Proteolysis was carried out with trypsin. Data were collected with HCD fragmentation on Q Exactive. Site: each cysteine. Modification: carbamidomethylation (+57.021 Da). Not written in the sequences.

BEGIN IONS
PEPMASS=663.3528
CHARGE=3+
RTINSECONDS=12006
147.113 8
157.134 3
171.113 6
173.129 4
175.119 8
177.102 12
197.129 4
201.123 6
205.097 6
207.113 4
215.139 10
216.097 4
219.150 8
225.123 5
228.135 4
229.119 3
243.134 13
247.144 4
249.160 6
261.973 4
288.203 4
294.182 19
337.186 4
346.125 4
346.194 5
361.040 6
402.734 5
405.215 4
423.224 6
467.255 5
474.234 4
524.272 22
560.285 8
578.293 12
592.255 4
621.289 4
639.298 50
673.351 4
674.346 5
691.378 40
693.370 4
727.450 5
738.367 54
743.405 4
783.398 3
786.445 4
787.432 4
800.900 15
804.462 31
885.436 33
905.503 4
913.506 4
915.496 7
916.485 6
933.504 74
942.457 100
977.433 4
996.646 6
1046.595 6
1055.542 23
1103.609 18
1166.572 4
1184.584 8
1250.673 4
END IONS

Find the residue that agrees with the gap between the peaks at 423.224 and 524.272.
The interval measures 101.048 and matches threonine (T), residue mass 101.048.

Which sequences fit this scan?
KAYQSLLELGFVDTEFK
Confidence in the match: 99%

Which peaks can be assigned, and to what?
147.11 y_1+
171.11 internal-LG
173.13 internal-SL-CO
177.10 internal-GF-CO
201.12 internal-SL
205.10 internal-GF
215.14 internal-LE-CO
216.10 internal-QS
219.15 internal-FV-CO
225.12 internal-LE-H2O
243.13 internal-LE
247.14 internal-FV
294.18 y_2+
337.19 b_6-H2O++
346.13 internal-DTE
346.19 b_6++
402.73 b_7++
405.22 y_3-H2O+
423.22 y_3+
467.26 b_8++
474.23 b_4-NH3+
524.27 y_4+
560.29 b_5-H2O+
578.29 b_5+
621.29 y_5-H2O+
639.30 y_5+
674.35 b_6-NH3+
691.38 b_6+
738.37 y_6+
786.45 b_7-H2O+
787.43 b_7-NH3+
804.46 b_7+
885.44 y_7+
915.50 b_8-H2O+
916.49 b_8-NH3+
933.50 b_8+
942.46 y_8+
1046.60 b_9+
1055.54 y_9+
1103.61 b_10+
1166.57 y_10-H2O+
1184.58 y_10+
1250.67 b_11+